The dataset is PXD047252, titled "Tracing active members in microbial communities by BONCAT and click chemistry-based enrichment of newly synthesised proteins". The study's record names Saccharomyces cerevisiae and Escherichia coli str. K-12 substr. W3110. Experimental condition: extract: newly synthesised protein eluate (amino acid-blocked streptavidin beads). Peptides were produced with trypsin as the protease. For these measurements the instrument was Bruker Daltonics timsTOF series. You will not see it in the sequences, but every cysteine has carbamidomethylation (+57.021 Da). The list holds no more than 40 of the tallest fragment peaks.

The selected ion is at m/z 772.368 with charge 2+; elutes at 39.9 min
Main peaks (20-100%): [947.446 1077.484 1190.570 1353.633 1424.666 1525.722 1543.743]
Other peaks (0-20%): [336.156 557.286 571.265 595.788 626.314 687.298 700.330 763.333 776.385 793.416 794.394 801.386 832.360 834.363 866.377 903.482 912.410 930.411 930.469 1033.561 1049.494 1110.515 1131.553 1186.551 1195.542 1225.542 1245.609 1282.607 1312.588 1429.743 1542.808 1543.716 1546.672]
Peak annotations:
b6	700.330
b8	930.411
b9	1077.484
b10	1190.570
b10^2	595.788
b11	1353.633
b12	1424.666
y3-H2O	336.156
y11-H2O	1282.607
b8-H2O	912.410
a9	1049.494
PPFDTE internal	687.298
Assignment: KDPPFDTEFIYAT
Estimated probability: 0.99
PTMs: none
Chemical formula: C73H102N14O23
Monoisotopic mass: 1542.7242 Da
Explained intensity: 55%
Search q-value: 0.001
Organism: Escherichia coli
Measured neutral mass: 1542.721 Da
Specificity: one end was not made by the enzyme
Order not shown by the fragments: K1-D6, T7-E8